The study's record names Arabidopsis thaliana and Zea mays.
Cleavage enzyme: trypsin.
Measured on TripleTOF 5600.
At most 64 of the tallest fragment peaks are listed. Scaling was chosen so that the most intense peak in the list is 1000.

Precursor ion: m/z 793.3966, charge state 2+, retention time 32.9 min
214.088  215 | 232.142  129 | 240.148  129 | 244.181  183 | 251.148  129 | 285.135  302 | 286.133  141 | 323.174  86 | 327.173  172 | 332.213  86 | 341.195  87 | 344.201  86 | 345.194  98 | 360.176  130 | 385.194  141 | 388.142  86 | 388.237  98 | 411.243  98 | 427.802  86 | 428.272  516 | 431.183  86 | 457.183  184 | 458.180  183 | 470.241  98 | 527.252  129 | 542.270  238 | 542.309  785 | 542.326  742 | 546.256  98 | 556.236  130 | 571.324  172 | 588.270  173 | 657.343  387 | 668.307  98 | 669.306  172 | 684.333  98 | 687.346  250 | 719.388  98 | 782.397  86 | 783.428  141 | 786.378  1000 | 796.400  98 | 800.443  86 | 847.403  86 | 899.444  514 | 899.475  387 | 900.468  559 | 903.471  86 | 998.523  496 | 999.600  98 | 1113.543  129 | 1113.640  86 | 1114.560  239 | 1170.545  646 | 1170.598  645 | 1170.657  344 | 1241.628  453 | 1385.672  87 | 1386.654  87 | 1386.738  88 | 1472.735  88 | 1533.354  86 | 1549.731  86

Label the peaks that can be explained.
232.142 [y2 +GR], 428.272 [y4 +PV], 542.309 [y5 +N], 657.343 [y6 +D], 786.378 [y7 +E], 899.444 [y8 +L], 998.523 [y9 +V], 1113.543 [y10 +D], 1170.598 [y11 +G], 1241.628 [y12 +A], 1385.672 [y14 +GS], 1472.735 [y15 +S], 345.194 [b4], 588.270 [b7 +AGD], 687.346 [b8 +V], 800.443 [b9 +L], 411.243 [y4-NH3], 684.333 [y14-H2O++], 327.173 [b4-H2O], 669.306 [b8-H2O], 782.397 [b9-H2O], 1386.654 [y14 isotope]

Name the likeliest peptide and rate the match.
ISGSAGDVLEDNPVGR
How sure: 0.99

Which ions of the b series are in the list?
b4, b7, b8 and b9.

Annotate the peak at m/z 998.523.
It is y9 at m/z 998.523: the last 9 residues (VLEDNPVGR), charge 1+.